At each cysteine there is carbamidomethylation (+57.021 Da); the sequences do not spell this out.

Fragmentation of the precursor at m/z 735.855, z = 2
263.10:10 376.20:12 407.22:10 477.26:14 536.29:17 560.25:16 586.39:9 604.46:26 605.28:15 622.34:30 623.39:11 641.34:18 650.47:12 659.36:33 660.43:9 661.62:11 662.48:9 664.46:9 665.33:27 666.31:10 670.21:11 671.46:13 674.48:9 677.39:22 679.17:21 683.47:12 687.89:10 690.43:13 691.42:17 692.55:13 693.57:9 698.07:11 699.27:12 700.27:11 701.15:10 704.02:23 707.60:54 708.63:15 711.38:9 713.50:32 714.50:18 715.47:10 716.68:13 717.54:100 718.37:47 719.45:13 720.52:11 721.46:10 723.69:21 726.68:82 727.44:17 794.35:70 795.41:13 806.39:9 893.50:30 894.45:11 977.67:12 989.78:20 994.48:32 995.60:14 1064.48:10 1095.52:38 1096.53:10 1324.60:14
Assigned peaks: y3 +LM[+15.9949]K (407.22), y4 +E (536.29), y5 +E (665.33), y6 +E (794.35), y7 +V (893.50), y8 +T (994.48), y9 +T (1095.52), b2 +DF (263.10), b3 +L (376.20), b4 +T (477.26), b6 +TV (677.39), b7 +E (806.39), b9 +EE (1064.48), b11 +LM[+15.9949] (1324.60), b5-H2O (560.25), b6-H2O (659.36), parent-H2O++ (726.68), b6-H2O isotope (660.43), y5 isotope (666.31), y6 isotope (795.41), y7 isotope (894.45), y8 isotope (995.60), y9 isotope (1096.53)
Proposed sequence: DFLTTVEEELM[+15.9949]K
Confidence: very strong
Elemental formula: C64H103N13O24S
Calculated monoisotopic mass: 1469.6960 Da
Share of listed intensity explained: 41%
Cleavages seen: 9 of 11
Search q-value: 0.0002

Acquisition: Conditions of this sample: run type: standard; material: synthetic tryptic peptide pool. The instrument was Orbitrap Fusion ETD, and the fragmentation method was CID. Expect fragment mass errors of up to 0.5 m/z. Origin: chemical peptide synthesis.